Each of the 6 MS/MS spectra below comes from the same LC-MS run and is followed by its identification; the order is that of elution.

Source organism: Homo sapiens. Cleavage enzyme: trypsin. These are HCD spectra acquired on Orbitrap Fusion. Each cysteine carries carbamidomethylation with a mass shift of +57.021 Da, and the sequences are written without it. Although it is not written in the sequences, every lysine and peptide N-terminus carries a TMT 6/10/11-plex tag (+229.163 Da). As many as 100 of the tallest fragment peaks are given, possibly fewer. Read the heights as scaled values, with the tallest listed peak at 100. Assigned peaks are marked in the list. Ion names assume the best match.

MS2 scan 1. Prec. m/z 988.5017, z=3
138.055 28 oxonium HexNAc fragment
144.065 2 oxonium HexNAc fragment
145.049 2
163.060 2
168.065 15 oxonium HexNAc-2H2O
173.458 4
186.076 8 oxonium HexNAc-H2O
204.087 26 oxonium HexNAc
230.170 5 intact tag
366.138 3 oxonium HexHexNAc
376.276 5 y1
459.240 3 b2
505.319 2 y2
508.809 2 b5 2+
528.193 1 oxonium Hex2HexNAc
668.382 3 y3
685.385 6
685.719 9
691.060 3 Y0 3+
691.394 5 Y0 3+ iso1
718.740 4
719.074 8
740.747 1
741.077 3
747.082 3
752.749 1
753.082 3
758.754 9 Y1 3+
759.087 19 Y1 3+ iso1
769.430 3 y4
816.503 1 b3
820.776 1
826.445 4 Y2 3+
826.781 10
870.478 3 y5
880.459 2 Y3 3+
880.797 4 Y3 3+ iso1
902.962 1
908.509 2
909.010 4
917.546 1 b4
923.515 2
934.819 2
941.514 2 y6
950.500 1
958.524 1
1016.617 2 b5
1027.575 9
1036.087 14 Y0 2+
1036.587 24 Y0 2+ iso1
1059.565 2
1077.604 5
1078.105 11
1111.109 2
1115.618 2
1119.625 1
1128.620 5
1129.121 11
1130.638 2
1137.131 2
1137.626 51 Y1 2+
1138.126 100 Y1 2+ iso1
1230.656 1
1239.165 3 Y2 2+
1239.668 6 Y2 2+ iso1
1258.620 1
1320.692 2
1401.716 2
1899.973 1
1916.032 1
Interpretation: NDKTVN[Glycan:HexNAc2Hex3]ATTYEK
Probability: 0.90
Modified residues: an N-glycan of composition HexNAc2Hex3 on N6
Error: +3.2 ppm
Stretches of unproven order: N1-D2

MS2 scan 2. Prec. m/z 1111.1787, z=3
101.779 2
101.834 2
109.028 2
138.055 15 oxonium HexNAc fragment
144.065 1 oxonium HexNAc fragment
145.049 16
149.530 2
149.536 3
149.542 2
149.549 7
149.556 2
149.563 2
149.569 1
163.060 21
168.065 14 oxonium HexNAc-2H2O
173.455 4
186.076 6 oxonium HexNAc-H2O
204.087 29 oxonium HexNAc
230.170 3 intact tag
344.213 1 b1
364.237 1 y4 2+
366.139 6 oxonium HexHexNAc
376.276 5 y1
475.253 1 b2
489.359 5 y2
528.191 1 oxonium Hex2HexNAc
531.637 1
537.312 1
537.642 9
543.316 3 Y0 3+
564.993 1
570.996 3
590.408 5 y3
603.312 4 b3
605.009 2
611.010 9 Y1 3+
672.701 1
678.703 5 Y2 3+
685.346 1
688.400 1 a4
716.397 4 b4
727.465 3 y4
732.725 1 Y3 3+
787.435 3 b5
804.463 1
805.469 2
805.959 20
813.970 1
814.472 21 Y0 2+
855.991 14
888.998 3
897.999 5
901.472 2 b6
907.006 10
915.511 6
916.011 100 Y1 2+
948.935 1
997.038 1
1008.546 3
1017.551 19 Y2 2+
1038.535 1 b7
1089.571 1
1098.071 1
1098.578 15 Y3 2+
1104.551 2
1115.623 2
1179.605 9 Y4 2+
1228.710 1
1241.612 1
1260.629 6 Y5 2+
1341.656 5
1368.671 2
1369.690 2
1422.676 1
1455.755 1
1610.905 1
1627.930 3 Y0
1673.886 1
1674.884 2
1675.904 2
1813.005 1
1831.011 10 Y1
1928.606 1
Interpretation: NMQIAN[Glycan:HexNAc2Hex8]HTLK with an M+1 precursor
Probability: 0.90
Modified residues: an N-glycan of composition HexNAc2Hex8 on N6
Stretches of unproven order: none

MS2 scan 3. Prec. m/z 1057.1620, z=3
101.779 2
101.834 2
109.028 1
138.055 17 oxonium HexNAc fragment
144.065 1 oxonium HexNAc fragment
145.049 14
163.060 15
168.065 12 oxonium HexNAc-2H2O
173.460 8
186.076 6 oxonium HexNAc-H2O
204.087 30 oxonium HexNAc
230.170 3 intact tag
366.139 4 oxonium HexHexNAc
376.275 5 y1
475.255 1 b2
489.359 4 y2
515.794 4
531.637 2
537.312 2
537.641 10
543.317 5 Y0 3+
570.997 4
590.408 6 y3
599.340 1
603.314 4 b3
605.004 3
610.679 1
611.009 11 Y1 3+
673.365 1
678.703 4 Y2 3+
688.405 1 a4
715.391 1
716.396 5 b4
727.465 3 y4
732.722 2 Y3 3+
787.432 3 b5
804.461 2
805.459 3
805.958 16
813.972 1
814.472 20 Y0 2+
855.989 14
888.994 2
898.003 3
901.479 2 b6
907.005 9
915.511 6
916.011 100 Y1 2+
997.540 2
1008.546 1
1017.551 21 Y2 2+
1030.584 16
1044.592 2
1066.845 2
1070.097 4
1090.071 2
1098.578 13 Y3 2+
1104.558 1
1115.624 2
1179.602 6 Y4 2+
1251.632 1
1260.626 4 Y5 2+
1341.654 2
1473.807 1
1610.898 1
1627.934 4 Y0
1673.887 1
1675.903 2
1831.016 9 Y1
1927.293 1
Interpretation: NMQIAN[Glycan:HexNAc2Hex7]HTLK with an M+1 precursor
Probability: 0.90
Modified residues: an N-glycan of composition HexNAc2Hex7 on N6
Stretches of unproven order: N1-M2

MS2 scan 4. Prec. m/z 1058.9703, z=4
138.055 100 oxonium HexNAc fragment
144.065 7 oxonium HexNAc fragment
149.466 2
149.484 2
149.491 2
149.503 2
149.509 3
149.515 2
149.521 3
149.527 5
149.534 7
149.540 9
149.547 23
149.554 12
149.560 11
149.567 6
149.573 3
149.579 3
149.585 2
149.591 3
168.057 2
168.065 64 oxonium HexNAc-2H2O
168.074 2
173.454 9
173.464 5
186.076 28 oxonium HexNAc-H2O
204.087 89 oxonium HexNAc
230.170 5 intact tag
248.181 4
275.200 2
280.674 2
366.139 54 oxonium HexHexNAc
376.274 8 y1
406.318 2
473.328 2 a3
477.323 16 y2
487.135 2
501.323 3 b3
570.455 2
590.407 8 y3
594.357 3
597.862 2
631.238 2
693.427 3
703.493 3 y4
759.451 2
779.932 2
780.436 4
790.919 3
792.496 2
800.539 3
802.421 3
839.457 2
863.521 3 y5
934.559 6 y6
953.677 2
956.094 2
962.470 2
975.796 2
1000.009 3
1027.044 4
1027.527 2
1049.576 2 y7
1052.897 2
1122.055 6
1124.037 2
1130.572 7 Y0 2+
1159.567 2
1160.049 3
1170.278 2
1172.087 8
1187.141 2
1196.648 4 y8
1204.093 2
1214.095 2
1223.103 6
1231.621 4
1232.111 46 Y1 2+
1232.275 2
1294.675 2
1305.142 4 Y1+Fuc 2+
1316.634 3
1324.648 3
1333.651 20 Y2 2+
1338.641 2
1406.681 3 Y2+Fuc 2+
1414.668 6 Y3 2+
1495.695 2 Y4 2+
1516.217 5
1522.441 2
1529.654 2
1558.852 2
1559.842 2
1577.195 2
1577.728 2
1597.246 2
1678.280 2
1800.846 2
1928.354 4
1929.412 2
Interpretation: TAVN[Glycan:HexNAc5Hex5Fuc1]CSSDFDACLITK with an M+1 precursor
Probability: 0.90
Modified residues: an N-glycan of composition HexNAc5Hex5Fuc1 on N4
Stretches of unproven order: T1-V3, N4-D8

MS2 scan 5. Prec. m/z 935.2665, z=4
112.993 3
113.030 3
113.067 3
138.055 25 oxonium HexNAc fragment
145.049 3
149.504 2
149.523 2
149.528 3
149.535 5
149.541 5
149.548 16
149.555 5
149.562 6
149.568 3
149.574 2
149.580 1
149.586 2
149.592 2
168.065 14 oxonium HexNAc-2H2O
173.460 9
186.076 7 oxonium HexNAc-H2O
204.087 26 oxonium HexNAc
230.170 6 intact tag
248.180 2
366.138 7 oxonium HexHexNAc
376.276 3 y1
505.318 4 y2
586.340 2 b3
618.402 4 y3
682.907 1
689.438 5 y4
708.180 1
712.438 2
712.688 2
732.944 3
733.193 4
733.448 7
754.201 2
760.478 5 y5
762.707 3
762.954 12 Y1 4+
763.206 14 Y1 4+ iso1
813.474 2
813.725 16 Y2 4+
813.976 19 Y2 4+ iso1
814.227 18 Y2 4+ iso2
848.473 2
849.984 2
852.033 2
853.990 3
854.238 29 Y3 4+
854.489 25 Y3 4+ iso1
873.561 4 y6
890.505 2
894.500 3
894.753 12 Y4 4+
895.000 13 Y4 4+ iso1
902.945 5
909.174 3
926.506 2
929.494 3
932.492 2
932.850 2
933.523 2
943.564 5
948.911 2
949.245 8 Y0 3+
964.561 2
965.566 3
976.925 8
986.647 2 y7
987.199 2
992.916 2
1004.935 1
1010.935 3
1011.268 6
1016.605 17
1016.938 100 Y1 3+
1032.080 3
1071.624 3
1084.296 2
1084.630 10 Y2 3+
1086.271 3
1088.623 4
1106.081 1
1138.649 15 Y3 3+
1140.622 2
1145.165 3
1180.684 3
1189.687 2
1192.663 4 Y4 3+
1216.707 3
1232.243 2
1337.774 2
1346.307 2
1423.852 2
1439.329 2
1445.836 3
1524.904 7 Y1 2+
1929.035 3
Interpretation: NLEKN[Glycan:HexNAc2Hex3]STKQEILAALEK
Probability: 0.90
Modified residues: an N-glycan of composition HexNAc2Hex3 on N5
Error: +2.7 ppm
Stretches of unproven order: N1-E3, K4-E10

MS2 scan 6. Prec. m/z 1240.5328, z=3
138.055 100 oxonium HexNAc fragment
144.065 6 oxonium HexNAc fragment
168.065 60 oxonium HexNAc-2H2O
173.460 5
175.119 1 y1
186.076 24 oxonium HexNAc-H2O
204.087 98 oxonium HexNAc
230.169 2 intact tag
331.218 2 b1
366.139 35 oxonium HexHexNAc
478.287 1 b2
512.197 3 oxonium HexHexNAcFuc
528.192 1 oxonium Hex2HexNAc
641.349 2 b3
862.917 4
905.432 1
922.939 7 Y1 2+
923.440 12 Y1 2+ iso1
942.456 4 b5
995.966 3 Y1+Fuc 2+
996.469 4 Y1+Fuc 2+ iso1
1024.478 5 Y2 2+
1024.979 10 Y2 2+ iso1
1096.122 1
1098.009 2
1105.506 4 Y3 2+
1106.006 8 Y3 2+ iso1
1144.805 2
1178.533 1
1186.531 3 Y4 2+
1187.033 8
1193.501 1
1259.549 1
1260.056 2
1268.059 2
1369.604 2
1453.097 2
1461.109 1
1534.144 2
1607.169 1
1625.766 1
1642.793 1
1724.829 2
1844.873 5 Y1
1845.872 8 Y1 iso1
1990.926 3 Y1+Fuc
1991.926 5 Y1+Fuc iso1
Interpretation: TFYWDFYTNR with an N-glycan of about 2077 Da, composition not settled, taking the precursor as the M+1 isotope peak
Probability: 0.90